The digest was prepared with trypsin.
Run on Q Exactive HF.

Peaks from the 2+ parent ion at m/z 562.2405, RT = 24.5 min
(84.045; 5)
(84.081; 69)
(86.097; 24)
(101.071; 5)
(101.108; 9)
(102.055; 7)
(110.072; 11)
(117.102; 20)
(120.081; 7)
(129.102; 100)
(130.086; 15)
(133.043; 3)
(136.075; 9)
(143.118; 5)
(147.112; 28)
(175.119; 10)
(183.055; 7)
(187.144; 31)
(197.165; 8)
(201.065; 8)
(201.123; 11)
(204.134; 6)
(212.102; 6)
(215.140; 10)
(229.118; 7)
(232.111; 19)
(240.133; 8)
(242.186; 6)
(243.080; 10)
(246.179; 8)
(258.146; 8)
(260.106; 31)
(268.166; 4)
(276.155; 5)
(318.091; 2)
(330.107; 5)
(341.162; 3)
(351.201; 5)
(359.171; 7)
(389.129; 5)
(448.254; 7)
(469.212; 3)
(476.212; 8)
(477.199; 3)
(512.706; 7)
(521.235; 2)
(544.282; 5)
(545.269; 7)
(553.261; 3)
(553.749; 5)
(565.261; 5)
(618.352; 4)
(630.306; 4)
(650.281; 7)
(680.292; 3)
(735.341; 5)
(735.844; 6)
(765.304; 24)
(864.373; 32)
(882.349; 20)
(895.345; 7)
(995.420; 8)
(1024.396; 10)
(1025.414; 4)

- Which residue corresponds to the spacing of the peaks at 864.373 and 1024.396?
  The difference is 160.023, which corresponds to cysteine (C) with carbamidomethylation, residue mass 160.031.

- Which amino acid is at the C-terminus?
  Residue: lysine (K).

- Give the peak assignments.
  * 84.045 = Imm-E-18
* 84.081 = Imm-K-17
* 101.108 = Imm-K
* 102.055 = Imm-E
* 129.102 = y1-18
* 130.086 = y1-17
* 133.043 = Imm-C(cam)
* 147.112 = y1
* 232.111 = a2
* 246.179 = y2
* 260.106 = b2
* 341.162 = b3-18
* 359.171 = b3
* 512.706 = y8^2
* 521.235 = y4
* 650.281 = y5
* 765.304 = y6
* 864.373 = y7
* 1024.396 = y8

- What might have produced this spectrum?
  VC(cam)VDEC(cam)DVK, 0.99

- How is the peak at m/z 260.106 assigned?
  The ion at m/z 260.106 is b2, corresponding to the first 2 residues (VC), charge 1+.

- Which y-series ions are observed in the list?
  y1, y2, y4, y5, y6, y7 and y8.

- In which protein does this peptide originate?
  dihydropyrimidinase (A0A7M7H885), residues 455 to 463; it is shared, with other genes numbering 1.